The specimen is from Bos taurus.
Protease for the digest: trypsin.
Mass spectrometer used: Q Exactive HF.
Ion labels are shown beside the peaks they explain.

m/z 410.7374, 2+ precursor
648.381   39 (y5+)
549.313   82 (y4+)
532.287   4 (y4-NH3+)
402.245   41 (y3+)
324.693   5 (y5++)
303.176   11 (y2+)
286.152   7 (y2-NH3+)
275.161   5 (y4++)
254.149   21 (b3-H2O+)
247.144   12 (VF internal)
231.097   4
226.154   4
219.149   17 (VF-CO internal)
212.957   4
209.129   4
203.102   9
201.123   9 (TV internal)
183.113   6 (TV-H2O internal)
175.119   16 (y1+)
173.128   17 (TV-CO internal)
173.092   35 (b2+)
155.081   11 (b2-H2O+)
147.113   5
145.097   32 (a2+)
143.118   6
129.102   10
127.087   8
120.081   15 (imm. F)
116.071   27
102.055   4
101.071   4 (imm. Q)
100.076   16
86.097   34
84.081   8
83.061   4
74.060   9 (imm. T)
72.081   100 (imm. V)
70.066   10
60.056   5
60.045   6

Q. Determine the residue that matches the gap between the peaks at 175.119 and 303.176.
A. Observed difference: 128.057. Matching residue: glutamine (Q). Residue mass: 128.059.

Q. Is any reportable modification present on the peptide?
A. Modifications to report: none.

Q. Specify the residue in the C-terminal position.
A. That is arginine (R).

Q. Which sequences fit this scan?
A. ATVFVQR
Est. probability: 99%

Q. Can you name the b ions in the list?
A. b2.

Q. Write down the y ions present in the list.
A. y1, y2, y3, y4 and y5.

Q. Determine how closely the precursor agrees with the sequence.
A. The calculated m/z is 410.7374, so the error is 0.0 ppm.